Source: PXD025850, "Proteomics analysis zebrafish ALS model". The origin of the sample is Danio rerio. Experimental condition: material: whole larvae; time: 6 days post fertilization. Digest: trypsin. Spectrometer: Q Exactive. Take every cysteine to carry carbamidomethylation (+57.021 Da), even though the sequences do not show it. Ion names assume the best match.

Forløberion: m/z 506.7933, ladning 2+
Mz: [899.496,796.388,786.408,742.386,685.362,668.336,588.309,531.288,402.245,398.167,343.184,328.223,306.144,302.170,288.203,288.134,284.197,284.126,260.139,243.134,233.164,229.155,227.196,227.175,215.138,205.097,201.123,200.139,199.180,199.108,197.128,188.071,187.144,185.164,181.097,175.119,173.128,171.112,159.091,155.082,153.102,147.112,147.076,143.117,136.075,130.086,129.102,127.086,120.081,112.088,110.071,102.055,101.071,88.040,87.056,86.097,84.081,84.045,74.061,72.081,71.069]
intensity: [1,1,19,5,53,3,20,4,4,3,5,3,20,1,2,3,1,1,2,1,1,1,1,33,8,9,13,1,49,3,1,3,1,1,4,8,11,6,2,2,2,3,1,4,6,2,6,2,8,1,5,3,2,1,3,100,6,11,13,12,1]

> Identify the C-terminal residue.
R, that is, arginine.

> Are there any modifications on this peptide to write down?
The answer is no.

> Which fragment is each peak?
y1 +R	175.119
y2 +I	288.203
y3 +N	402.245
y4 +E	531.288
y5 +G	588.309
y6 +P	685.362
y6²⁺	343.184
y7 +T	786.408
y8 +L	899.496
b2 +LL	227.175
b3 +T	328.223
y6-NH3	668.336
a2	199.180
int(PG-CO)	127.086
int(PG)	155.082
int(TP-CO)	171.112
int(TP-H2O)	181.097
int(LT-CO)	187.144
int(LT-H2O)	197.128
int(TP)	199.108
int(LT)	215.138
int(PGEN)	398.167
immonium T	74.061
immonium E-H2O	84.045
immonium L/I	86.097
immonium N	87.056
immonium E	102.055
immonium R-NH3	112.088

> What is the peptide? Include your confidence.
LLTPGENIR, 99%

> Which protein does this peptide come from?
Titin isoform X1 (ttn.2, A0AC58GHF7), residues 30092 to 30100.

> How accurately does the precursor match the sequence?
Computed m/z 506.7929, giving +0.7 ppm error.

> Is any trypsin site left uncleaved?
Missed sites: 0.